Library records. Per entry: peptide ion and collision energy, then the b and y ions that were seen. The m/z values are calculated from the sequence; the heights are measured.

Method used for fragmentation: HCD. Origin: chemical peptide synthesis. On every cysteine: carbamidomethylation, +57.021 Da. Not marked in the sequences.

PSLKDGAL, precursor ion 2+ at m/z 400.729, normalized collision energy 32
m_z 132.102; intensity 56; ann y1+
m_z 185.092; intensity 31; ann b2+
m_z 203.139; intensity 9; ann y2+
m_z 271.153; intensity 3; ann b5++
m_z 298.176; intensity 8; ann b3+
m_z 299.663; intensity 4; ann b6++
m_z 335.182; intensity 6; ann b7++
m_z 503.282; intensity 67; ann y5+
m_z 541.298; intensity 6; ann b5+
m_z 598.320; intensity 6; ann b6+
m_z 616.366; intensity 38; ann y6+
m_z 669.357; intensity 15; ann b7+
m_z 703.398; intensity 100; ann y7+

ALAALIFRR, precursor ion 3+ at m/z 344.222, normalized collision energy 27
m_z 175.119; intensity 7; ann y1+
m_z 185.128; intensity 8; ann b2+
m_z 256.166; intensity 5; ann b3+
m_z 296.190; intensity 2; ann y4++
m_z 352.732; intensity 5; ann y5++
m_z 388.250; intensity 13; ann y6++
m_z 423.769; intensity 100; ann y7++
m_z 478.288; intensity 3; ann y3+
m_z 480.311; intensity 16; ann y8++
m_z 591.373; intensity 3; ann y4+

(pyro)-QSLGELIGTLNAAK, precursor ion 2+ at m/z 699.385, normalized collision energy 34
m_z 147.113; intensity 8; ann y1+
m_z 218.150; intensity 8; ann y2+
m_z 289.187; intensity 8; ann y3+
m_z 312.155; intensity 23; ann b3+
m_z 369.177; intensity 42; ann b4+
m_z 403.230; intensity 16; ann y4+
m_z 498.219; intensity 59; ann b5+
m_z 516.314; intensity 9; ann y5+
m_z 611.304; intensity 16; ann b6+
m_z 617.362; intensity 11; ann y6+
m_z 674.383; intensity 100; ann y7+
m_z 724.388; intensity 3; ann b7+
m_z 787.467; intensity 54; ann y8+
m_z 882.457; intensity 4; ann b9+
m_z 900.551; intensity 31; ann y9+
m_z 1029.594; intensity 2; ann y10+
m_z 1086.615; intensity 5; ann y11+

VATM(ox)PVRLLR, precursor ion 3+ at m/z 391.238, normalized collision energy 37
m_z 171.113; intensity 23; ann b2+
m_z 175.119; intensity 100; ann y1+
m_z 279.198; intensity 2; ann y4++
m_z 288.203; intensity 9; ann y2+
m_z 328.732; intensity 5; ann y5++
m_z 377.258; intensity 93; ann y6++
m_z 401.287; intensity 20; ann y3+
m_z 450.776; intensity 5; ann y7++
m_z 501.300; intensity 9; ann y8++
m_z 536.818; intensity 7; ann y9++
m_z 656.457; intensity 2; ann y5+
m_z 753.509; intensity 14; ann y6+

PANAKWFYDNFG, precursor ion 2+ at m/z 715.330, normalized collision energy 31
m_z 169.097; intensity 73; ann b2+
m_z 223.108; intensity 100; ann y2+
m_z 283.140; intensity 83; ann b3+
m_z 337.151; intensity 23; ann y3+
m_z 354.177; intensity 63; ann b4+
m_z 408.214; intensity 5; ann b7++
m_z 452.178; intensity 5; ann y4+
m_z 482.272; intensity 45; ann b5+
m_z 489.745; intensity 11; ann b8++
m_z 538.745; intensity 6; ann y8++
m_z 547.259; intensity 68; ann b9++
m_z 604.280; intensity 50; ann b10++
m_z 615.241; intensity 7; ann y5+
m_z 668.352; intensity 41; ann b6+
m_z 677.814; intensity 16; ann b11++
m_z 762.309; intensity 5; ann y6+
m_z 815.420; intensity 42; ann b7+
m_z 948.389; intensity 4; ann y7+
m_z 978.483; intensity 26; ann b8+
m_z 1076.484; intensity 14; ann y8+
m_z 1093.510; intensity 38; ann b9+
m_z 1147.521; intensity 5; ann y9+
m_z 1207.553; intensity 48; ann b10+
m_z 1261.564; intensity 12; ann y10+
m_z 1332.601; intensity 8; ann y11+

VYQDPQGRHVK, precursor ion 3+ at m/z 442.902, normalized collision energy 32
m_z 147.113; intensity 23; ann y1+
m_z 246.181; intensity 8; ann y2+
m_z 263.139; intensity 7; ann b2+
m_z 362.714; intensity 4; ann y6++
m_z 383.240; intensity 6; ann y3+
m_z 411.241; intensity 100; ann y7++
m_z 468.754; intensity 14; ann y8++
m_z 532.783; intensity 15; ann y9++
m_z 541.262; intensity 5; ann b9++
m_z 596.363; intensity 21; ann y5+
m_z 614.315; intensity 27; ann y10++
m_z 724.421; intensity 15; ann y6+
m_z 821.474; intensity 80; ann y7+
m_z 936.501; intensity 17; ann y8+

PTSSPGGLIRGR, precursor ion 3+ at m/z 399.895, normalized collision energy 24
m_z 199.108; intensity 8; ann b2+
m_z 413.256; intensity 18; ann y8++
m_z 456.772; intensity 11; ann y9++
m_z 500.288; intensity 91; ann y10++
m_z 550.812; intensity 100; ann y11++

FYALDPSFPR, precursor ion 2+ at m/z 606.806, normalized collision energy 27
m_z 272.172; intensity 5; ann y2+
m_z 302.166; intensity 3; ann y5++
m_z 311.139; intensity 50; ann b2+
m_z 359.680; intensity 1; ann y6++
m_z 382.176; intensity 39; ann b3+
m_z 419.240; intensity 1; ann y3+
m_z 495.260; intensity 3; ann b4+
m_z 506.272; intensity 2; ann y4+
m_z 533.272; intensity 2; ann y9++
m_z 603.325; intensity 100; ann y5+
m_z 610.287; intensity 7; ann b5+
m_z 718.352; intensity 34; ann y6+
m_z 831.436; intensity 28; ann y7+
m_z 902.473; intensity 71; ann y8+
m_z 1065.536; intensity 5; ann y9+

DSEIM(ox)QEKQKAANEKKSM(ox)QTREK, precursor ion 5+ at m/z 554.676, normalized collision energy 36
m_z 147.113; intensity 11; ann y1+
m_z 203.066; intensity 100; ann b2+
m_z 276.155; intensity 3; ann y2+
m_z 332.109; intensity 27; ann b3+
m_z 384.545; intensity 6; ann y9+++
m_z 404.703; intensity 3; ann y6++
m_z 432.257; intensity 4; ann y3+
m_z 445.193; intensity 1; ann b4+
m_z 448.219; intensity 16; ann y7++
m_z 465.573; intensity 6; ann y11+++
m_z 489.252; intensity 11; ann y12+++
m_z 497.237; intensity 4; ann b13+++
m_z 512.266; intensity 30; ann y8++
m_z 512.931; intensity 21; ann y13+++
m_z 533.304; intensity 9; ann y4+
m_z 555.630; intensity 16; ann y14+++
m_z 576.314; intensity 24; ann y9++
m_z 598.316; intensity 9; ann y15+++
m_z 640.835; intensity 10; ann y10++
m_z 641.014; intensity 17; ann y16+++
m_z 661.363; intensity 7; ann y5+
m_z 684.029; intensity 16; ann y17+++
m_z 697.856; intensity 19; ann y11++
m_z 726.715; intensity 20; ann y18+++
m_z 733.375; intensity 41; ann y12++
m_z 768.894; intensity 33; ann y13++
m_z 775.727; intensity 30; ann y19+++
m_z 808.398; intensity 4; ann y6+
m_z 813.421; intensity 4; ann y20+++
m_z 832.941; intensity 9; ann y14++
m_z 895.430; intensity 9; ann y7+
m_z 896.970; intensity 4; ann y15++
m_z 1023.525; intensity 3; ann y8+